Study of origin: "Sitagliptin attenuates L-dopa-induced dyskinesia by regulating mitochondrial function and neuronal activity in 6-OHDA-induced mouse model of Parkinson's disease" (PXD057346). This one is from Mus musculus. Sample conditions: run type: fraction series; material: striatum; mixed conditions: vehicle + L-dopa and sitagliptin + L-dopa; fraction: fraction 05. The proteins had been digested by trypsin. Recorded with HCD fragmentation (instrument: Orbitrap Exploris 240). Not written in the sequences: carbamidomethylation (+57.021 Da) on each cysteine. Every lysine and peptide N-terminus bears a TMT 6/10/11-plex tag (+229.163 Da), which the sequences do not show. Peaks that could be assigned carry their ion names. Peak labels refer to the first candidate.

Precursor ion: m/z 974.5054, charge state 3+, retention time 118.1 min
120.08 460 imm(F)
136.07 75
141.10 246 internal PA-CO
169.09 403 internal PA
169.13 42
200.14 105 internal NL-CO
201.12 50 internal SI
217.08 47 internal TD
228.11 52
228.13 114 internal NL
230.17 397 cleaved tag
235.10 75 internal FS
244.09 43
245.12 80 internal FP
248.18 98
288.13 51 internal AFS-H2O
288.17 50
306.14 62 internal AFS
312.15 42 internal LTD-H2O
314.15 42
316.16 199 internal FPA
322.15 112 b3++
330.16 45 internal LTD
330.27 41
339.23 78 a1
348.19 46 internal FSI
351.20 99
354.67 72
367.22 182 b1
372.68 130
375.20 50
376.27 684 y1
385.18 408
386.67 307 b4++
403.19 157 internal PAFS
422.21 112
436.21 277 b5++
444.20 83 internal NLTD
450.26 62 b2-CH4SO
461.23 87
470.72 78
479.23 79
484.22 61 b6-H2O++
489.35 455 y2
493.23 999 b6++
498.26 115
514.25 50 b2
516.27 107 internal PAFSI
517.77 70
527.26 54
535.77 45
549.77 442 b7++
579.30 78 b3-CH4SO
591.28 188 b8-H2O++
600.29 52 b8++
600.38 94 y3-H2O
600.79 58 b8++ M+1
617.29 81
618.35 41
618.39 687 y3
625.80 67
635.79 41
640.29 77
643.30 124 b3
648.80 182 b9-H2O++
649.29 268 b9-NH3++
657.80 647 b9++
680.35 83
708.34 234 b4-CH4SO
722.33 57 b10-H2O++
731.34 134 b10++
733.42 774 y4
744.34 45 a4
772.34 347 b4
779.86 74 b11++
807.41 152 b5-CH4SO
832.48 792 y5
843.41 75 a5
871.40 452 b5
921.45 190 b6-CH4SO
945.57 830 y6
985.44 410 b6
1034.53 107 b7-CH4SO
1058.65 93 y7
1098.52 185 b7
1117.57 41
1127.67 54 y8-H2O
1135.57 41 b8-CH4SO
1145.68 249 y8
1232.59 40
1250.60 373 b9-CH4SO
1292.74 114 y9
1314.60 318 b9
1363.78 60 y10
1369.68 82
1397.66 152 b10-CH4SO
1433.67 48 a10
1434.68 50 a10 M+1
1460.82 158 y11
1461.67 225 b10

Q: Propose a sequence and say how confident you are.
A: HM[+15.9949]EEVNLTDFPAFSIIVDELK
Conf.: very strong

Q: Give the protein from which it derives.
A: EPM2A-interacting protein 1 (Epm2aip1, Q8VEH5), residues 426 to 446.

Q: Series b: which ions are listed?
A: b1, b2, b3, b4, b5, b6, b7, b8, b9, b10 and b11.